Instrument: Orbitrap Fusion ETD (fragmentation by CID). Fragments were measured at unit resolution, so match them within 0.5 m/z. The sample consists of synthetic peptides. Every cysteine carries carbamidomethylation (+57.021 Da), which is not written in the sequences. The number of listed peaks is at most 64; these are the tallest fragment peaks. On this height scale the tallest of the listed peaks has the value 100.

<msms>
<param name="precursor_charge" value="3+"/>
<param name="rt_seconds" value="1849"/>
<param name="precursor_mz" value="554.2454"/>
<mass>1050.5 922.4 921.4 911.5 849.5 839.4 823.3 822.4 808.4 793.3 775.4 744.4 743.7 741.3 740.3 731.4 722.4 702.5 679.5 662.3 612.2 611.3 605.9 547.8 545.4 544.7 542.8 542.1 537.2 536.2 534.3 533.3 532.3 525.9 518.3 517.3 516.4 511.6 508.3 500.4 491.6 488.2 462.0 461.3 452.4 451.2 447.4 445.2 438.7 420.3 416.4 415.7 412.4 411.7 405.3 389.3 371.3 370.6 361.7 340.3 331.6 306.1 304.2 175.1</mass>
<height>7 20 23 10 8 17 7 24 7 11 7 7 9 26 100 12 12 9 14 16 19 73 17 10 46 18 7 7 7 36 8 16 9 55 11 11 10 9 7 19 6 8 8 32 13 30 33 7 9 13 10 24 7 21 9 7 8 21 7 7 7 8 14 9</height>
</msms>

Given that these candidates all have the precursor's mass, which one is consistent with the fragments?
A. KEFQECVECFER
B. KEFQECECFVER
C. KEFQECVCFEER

A - KEFQECVECFER. b and y ions matched in the spectrum: 24 for A, 14 for B and 18 for C.

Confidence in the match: 0.99
Peak identities:
- 175.1: y1+
- 304.2: y2+
- 306.1: y4++
- 331.6: b5++
- 370.6: y5++
- 405.3: b3+
- 420.3: y6++
- 451.2: y3+
- 452.4: y3+ isotope
- 461.3: b7++
- 500.4: y7++
- 525.9: b8++
- 533.3: b4+
- 605.9: b9++
- 611.3: y4+
- 612.2: y4+ isotope
- 662.3: b5+
- 679.5: b10++
- 702.5: y10++
- 722.4: y5-H2O+
- 740.3: y5+
- 741.3: y5+ isotope
- 743.7: b11++
- 822.4: b6+
- 823.3: b6+ isotope
- 839.4: y6+
- 921.4: b7+
- 1050.5: b8+